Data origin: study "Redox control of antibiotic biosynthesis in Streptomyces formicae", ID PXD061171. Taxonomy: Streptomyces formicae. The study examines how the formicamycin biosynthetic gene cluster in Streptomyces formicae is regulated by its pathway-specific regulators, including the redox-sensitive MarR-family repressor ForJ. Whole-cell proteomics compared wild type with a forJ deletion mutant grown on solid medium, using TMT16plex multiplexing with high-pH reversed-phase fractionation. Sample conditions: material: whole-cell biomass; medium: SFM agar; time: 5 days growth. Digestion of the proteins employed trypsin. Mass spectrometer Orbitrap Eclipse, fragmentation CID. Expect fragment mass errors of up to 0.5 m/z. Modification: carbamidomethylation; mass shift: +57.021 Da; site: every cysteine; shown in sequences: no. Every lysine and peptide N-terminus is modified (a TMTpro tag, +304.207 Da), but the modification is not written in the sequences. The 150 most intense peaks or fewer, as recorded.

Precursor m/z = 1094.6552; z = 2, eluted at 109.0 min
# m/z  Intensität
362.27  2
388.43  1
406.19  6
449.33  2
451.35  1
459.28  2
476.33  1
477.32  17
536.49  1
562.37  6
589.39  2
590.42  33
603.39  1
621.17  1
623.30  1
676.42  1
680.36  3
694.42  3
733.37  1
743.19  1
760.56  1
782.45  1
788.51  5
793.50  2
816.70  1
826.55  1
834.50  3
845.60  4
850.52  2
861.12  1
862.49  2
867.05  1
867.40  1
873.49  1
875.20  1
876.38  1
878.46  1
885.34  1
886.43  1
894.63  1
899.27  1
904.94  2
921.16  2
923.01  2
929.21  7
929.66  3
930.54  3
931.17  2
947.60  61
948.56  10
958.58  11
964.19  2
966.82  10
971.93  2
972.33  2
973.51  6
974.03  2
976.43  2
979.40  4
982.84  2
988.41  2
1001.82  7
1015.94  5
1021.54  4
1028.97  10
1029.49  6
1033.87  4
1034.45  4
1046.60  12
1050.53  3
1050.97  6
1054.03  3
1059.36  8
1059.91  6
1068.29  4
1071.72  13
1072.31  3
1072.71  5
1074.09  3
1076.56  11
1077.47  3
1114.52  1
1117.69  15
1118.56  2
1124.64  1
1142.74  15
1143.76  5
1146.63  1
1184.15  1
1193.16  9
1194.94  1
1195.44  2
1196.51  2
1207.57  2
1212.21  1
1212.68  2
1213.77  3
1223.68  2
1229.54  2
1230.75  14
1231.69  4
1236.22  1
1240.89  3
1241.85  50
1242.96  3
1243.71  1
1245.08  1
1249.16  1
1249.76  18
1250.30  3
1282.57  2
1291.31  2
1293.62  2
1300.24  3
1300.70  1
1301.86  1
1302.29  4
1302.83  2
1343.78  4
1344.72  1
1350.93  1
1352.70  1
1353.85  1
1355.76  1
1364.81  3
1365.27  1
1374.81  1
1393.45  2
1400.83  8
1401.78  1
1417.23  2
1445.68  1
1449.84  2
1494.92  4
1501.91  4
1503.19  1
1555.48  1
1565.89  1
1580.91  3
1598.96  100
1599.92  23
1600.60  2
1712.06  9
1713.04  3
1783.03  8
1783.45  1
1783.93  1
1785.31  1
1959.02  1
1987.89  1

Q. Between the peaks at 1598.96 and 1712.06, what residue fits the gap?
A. A difference of 113.10 is observed; it matches leucine or isoleucine (L/I), residue mass 113.08.

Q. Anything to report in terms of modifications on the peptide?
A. No, there is none to report.

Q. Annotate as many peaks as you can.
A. 1598.96 y16; 947.60 y9; 1241.85 b10; 590.42 b3; 1599.92 y16 isotope; 477.32 b2; 1117.69 y11; 1142.74 b9; 1230.75 y12; 1071.72 b8; 1046.60 y10; 958.58 b7; 948.56 y9 isotope; 1712.06 y17; 1783.03 y18; 1400.83 y14; 562.37 a3; 788.51 b5; 1143.76 b9 isotope; 1501.91 y15; 1343.78 y13; 845.60 b6; 1231.69 y12 isotope; 1494.92 b13; 1713.04 y17 isotope; 929.66 y9-18; 1242.96 b10 isotope; 1580.91 y16-18; 694.42 y6; 449.33 a2; 459.28 b2-18; 1118.56 y11 isotope; 1344.72 y13 isotope; 1401.78 y14 isotope

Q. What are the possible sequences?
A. TALPTGLLAVPGVASLFTR
Chance of being right: 99%

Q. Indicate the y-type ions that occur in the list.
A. y6, y9, y10, y11, y12, y13, y14, y15, y16, y17 and y18.

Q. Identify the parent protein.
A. N-formylglutamate deformylase (KY5_5280, A0A291QFG4), residues 161 to 179.

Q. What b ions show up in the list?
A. b2, b3, b5, b6, b7, b8, b9, b10 and b13.

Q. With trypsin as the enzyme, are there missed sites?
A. Zero.